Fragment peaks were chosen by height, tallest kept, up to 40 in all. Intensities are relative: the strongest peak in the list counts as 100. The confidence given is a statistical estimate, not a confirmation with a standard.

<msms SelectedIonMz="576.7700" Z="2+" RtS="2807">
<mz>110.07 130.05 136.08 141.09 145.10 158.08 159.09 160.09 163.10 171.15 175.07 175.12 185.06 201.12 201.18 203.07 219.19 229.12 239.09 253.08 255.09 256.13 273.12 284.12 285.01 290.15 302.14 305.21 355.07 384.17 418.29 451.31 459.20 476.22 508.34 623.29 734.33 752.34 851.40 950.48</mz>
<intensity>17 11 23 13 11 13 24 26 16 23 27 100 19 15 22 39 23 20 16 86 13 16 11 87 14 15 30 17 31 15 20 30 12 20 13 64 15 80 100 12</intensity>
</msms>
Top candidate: DSVVEFWDR
Probability: 99%
PTMs: none
Error: +0.6 ppm
Share of listed intensity explained: 59%
Source protein: Transporter (C7M84_014027, A0A423SUJ5)
Protein positions: 164-172
Species: Penaeus vannamei
Precursor neutral mass: 1151.525 Da
Order not fixed by the main ion series: D1-S2
Assignments: 175.12 (y(1)), 290.15 (y(2)), 476.22 (y(3)), 623.29 (y(4)), 752.34 (y(5)), 851.40 (y(6)), 950.48 (y(7)), 203.07 (b(2)), 302.14 (b(3)), 273.12 (y(2)-NH3), 459.20 (y(3)-NH3), 734.33 (y(5)-H2O), 185.06 (b(2)-H2O), 284.12 (b(3)-H2O), 175.07 (a(2)), 201.12 (int. VE-CO), 229.12 (int. VE), 159.09 (imm. W)

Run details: Source organism: Penaeus vannamei. The sample: material: hepatopancreas; treatment: white spot syndrome virus infection; time: 12 h post infection. Peptides were produced with trypsin as the protease. Instrument used: Q Exactive HF.